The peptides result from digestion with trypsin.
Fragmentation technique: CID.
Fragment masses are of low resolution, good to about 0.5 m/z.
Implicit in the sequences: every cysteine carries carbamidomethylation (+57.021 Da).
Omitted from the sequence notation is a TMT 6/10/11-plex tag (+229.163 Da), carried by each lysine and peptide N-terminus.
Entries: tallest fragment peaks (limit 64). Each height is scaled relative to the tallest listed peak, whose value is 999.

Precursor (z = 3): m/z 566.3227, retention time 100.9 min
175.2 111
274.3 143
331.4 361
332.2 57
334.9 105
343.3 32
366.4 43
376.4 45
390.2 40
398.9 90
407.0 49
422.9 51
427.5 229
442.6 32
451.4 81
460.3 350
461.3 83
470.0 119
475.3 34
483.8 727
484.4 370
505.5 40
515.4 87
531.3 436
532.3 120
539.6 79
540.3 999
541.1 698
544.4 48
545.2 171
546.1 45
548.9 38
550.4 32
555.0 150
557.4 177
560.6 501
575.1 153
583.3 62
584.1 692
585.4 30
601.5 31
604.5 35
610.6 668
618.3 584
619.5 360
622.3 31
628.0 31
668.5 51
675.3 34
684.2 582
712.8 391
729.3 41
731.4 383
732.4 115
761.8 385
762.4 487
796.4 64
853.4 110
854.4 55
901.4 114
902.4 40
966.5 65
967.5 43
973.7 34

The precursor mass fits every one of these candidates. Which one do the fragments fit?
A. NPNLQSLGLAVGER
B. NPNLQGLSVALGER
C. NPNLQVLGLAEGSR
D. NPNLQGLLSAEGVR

NPNLQGLLSAEGVR, choice D. Per candidate, the matched b and y ions number 9 for A, 13 for B, 7 for C and 17 for D.

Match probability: 0.99
Marked peaks:
175.2 → y1
274.3 → y2
331.4 → y3
460.3 → y4
531.3 → y5
618.3 → y6
731.4 → y7
366.4 → y7++
422.9 → y8++
901.4 → y9
451.4 → y9++
515.4 → y10++
668.5 → b4
334.9 → b4++
796.4 → b5
398.9 → b5++
853.4 → b6
427.5 → b6++
966.5 → b7
483.8 → b7++
540.3 → b8++
584.1 → b9++
684.2 → b11++
712.8 → b12++
761.8 → b13++
575.1 → b9-H2O++
610.6 → b10-H2O++
560.6 → p-H2O+++
461.3 → y4 M+1
532.3 → y5 M+1
732.4 → y7 M+1
854.4 → b6 M+1
902.4 → y9 M+1
967.5 → b7 M+1